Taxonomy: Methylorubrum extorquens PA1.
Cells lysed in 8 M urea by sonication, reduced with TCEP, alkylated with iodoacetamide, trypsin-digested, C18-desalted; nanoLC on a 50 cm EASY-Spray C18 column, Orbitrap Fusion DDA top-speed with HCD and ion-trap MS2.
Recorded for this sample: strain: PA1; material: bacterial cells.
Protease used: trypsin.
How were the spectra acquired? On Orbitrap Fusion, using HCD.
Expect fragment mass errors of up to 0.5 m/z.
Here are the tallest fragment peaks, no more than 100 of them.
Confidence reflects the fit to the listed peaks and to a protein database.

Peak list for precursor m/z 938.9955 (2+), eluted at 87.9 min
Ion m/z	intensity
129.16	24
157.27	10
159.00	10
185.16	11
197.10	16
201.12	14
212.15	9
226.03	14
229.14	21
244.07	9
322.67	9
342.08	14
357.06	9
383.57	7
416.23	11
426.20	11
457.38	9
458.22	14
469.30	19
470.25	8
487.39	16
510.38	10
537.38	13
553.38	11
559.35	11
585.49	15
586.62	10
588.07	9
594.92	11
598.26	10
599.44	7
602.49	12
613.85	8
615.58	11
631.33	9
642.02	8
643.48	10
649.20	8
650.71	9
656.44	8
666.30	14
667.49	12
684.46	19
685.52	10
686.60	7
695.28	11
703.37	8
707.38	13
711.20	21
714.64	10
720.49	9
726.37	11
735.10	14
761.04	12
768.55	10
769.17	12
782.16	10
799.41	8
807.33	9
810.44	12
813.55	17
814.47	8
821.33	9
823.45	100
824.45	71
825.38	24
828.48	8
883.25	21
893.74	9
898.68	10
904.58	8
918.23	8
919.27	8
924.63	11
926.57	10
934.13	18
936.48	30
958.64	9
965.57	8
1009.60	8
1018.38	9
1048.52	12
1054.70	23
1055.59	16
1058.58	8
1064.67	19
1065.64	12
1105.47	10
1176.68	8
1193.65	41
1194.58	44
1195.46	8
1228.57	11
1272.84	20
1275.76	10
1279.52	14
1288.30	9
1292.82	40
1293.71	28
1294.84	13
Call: IDLDKVEQLPQEFFR
Confidence: almost certain, 99%
Modifications: none
Elemental formula: C86H133N21O26
Monoisotopic mass: 1875.9731 Da
Error: +1.8 ppm
Share of listed intensity explained: 37%
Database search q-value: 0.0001
Protein: Transaldolase (tal, A0AAX3WE21)
Position in protein: 713-727
Organism: Methylorubrum extorquens
Neutral mass: 1875.976 Da
Order taken from the database: I1-D2, F13-R15
Annotation: y6 = 823.45; y9 = 1193.65; y10 = 1292.82; y7 = 936.48; y10 13C = 1293.71; b9 = 1054.70; b2 = 229.14; y8 = 1064.67; y3 = 469.30; b6 = 684.46; b7 = 813.55; b9 13C = 1055.59; b5 = 585.49; b6-H2O = 666.30; a2 = 201.12; b3 = 342.08; y8 13C = 1065.64; y5 = 726.37; y12++ = 768.55; y4 = 598.26; b6 13C = 685.52; b4 = 457.38; y9-NH3 = 1176.68; y3 13C = 470.25; a6 = 656.44; b7 13C = 814.47